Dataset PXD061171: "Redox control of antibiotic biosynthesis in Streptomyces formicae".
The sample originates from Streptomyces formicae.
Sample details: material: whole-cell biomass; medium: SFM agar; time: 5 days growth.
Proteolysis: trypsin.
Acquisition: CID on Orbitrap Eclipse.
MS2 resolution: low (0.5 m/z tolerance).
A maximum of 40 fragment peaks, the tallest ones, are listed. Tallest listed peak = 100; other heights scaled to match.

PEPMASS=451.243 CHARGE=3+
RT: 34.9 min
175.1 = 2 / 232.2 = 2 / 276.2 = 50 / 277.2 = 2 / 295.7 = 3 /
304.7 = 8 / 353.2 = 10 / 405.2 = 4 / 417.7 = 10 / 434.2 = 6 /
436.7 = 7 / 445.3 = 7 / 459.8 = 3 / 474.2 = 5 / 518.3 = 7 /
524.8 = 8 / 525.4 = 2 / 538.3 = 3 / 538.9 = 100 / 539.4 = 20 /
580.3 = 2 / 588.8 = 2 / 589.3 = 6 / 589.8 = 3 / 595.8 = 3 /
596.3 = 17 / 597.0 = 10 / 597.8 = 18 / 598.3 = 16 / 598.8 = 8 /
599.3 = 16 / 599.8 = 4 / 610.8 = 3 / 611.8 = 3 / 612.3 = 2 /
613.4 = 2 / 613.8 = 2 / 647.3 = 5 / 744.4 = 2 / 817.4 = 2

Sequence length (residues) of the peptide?
8 residues.

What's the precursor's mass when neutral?
M = (m/z − 1.00728) × 3 = 1350.707 Da.

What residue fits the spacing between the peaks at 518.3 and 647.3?
Taking the difference yields 129.0, in agreement with glutamate (E), residue mass 129.0.

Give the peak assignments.
y1+: 175.1
y2+: 276.2
b2++: 295.7
b3++: 353.2
y3+: 405.2
b4++: 417.7
b1+: 434.2
y7++: 459.8
b5++: 474.2
y4+: 518.3
b6++: 538.9
b7-H2O++: 580.3
b7++: 589.3
y5+: 647.3
y6-H2O+: 744.4

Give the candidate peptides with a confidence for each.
{"(tmtpro)-ERDELETR": "very high"}

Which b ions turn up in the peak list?
b1, b2, b3, b4, b5, b6 and b7.

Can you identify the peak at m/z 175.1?
The m/z 175.1 peak is y1+, meaning the last residue (R), charge 1+.

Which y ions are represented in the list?
y1, y2, y3, y4, y5 and y7.